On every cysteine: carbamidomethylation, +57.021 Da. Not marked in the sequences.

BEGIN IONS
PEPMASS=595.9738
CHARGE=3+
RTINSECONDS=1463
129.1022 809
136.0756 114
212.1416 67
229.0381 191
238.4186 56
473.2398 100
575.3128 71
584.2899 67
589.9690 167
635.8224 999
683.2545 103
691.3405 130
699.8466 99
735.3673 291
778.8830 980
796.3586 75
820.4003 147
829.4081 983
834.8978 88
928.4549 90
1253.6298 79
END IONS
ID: KTSAQPVEGAVEERER
Probability correct: 90%
Modified residues: none | Molecular formula: C73H124N24O28 | Precursor error: -1.2 ppm | Bonds covered: 6 of 15 | Order not shown by the fragments: P6-E8, G9-R16
Matched peaks: 473.2398 [y8 2+]; 635.8224 [y11 2+]; 699.8466 [y12 2+]; 735.3673 [y13 2+]; 778.8830 [y14 2+]; 829.4081 [y15 2+]; 691.3405 [y12-NH3 2+]; 820.4003 [y15-H2O 2+]; 212.1416 [b2-H2O]; 589.9690 [precursor-H2O 3+]

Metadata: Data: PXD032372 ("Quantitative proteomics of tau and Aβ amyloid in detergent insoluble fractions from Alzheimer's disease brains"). Derived from Homo sapiens. Recorded for this sample: material: frontal cortex; clinical group: Alzheimer's disease. The protein sample was treated with Lys-N for digestion. Acquisition: HCD on Orbitrap Eclipse.